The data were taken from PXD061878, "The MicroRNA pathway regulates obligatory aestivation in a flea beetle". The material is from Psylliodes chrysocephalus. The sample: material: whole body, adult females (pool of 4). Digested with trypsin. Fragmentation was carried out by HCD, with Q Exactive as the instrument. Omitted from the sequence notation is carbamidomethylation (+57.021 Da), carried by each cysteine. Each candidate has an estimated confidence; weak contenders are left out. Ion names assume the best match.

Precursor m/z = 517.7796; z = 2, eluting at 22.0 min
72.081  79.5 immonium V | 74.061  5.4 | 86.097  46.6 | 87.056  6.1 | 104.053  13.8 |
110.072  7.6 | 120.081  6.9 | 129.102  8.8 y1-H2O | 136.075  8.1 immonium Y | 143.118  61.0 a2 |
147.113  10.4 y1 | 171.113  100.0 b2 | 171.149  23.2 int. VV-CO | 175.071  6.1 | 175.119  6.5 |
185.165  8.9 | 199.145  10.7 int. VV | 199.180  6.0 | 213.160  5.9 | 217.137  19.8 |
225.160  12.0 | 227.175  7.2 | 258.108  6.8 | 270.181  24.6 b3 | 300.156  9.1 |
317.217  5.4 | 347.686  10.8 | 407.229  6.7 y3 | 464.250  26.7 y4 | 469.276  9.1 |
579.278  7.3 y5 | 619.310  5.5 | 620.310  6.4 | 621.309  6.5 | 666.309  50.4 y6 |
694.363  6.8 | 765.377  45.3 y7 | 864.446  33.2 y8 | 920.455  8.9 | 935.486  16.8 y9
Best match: VAVVSDGPYK 99%
Theoretical neutral mass: 1033.5444 Da; Mass error: +0.2 ppm; Explained intensity: 69%; Bond coverage: 8 of 9; Source protein: Large ribosomal subunit protein eL14 (PSYICH_LOCUS13605, A0A9P0D647); Position in protein: 45-54; Taxon: Psylliodes chrysocephalus; Measured neutral mass: 1033.545 Da